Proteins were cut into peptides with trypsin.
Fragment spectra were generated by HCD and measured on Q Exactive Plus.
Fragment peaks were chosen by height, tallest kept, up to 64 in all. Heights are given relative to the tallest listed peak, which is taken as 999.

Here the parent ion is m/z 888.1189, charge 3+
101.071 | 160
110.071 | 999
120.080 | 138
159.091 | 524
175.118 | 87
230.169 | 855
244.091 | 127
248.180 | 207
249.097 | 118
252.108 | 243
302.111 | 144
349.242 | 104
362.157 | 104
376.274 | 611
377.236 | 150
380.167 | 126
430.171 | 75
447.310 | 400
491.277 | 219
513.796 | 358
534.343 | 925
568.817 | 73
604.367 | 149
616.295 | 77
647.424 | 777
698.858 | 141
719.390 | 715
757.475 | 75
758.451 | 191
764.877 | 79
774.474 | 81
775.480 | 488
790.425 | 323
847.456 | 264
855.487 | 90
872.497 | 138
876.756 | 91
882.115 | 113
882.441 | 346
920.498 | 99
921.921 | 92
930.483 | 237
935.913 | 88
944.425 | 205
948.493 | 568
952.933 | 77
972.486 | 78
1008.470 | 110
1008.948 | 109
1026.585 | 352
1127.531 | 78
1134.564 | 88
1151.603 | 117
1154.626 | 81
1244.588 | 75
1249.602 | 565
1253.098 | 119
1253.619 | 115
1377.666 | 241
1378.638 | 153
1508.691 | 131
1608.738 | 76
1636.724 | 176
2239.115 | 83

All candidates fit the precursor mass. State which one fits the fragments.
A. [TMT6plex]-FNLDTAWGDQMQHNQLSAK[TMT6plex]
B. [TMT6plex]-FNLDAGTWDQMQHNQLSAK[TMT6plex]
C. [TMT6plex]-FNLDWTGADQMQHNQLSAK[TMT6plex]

Choose B, [TMT6plex]-FNLDAGTWDQMQHNQLSAK[TMT6plex].

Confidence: firm
Labelled peaks: 101.071 = imm Q; 110.071 = imm H; 120.080 = imm F; 159.091 = imm W; 230.169 = whole tag; 244.091 = DQ internal; 252.108 = HN internal; 302.111 = WD internal; 349.242 = a1; 376.274 = y1; 377.236 = b1; 380.167 = QHN internal; 430.171 = WDQ internal; 447.310 = y2; 491.277 = b2; 513.796 = y7++; 534.343 = y3; 568.817 = y8-H2O++; 604.367 = b3; 647.424 = y4; 698.858 = y10-NH3++; 719.390 = b4; 757.475 = y5-H2O; 758.451 = y5-NH3; 764.877 = y11++; 775.480 = y5; 790.425 = b5; 847.456 = b6; 872.497 = y6-NH3; 882.115 = p-H2O+++; 882.441 = p-NH3+++; 920.498 = a7; 930.483 = b7-H2O; 935.913 = b14-NH3++; 944.425 = b14++; 948.493 = b7; 972.486 = y15++; 1008.470 = b15++; 1026.585 = y7; 1134.564 = b8; 1154.626 = y8; 1249.602 = b9; 1377.666 = b10; 1508.691 = b11; 1636.724 = b12